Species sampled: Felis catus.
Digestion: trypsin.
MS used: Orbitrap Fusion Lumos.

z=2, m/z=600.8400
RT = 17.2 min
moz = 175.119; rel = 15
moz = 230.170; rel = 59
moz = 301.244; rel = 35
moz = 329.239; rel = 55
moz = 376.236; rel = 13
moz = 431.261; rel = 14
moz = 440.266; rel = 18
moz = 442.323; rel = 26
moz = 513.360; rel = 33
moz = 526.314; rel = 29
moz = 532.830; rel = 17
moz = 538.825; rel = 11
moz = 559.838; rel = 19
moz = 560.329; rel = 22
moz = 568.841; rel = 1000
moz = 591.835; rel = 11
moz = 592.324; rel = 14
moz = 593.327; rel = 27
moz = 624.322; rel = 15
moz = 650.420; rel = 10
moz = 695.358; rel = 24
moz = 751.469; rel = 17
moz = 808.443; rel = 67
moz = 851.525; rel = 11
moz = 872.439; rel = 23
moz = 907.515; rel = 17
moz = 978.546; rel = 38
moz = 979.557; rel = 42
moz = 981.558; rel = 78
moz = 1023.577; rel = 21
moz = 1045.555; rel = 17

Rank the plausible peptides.
  [TMT6plex]-VIAHTQM[Oxidation]R [near certain]

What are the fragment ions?
y1 = 175.119; whole tag = 230.170; a1 = 301.244; b1 = 329.239; b5++ = 376.236; b6-H2O++ = 431.261; b6++ = 440.266; b2 = 442.323; b3 = 513.360; precursor-CH4SO++ = 568.841; precursor-H2O++ = 591.835; precursor-NH3++ = 592.324; y5-CH4SO = 624.322; b4 = 650.420; y6-CH4SO = 695.358; b5 = 751.469; y7-CH4SO = 808.443; y7 = 872.439

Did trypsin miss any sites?
Zero missed sites.

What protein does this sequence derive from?
Large ribosomal subunit protein uL3 (RPL3, A0ABI7YCV3), residues 179 to 186.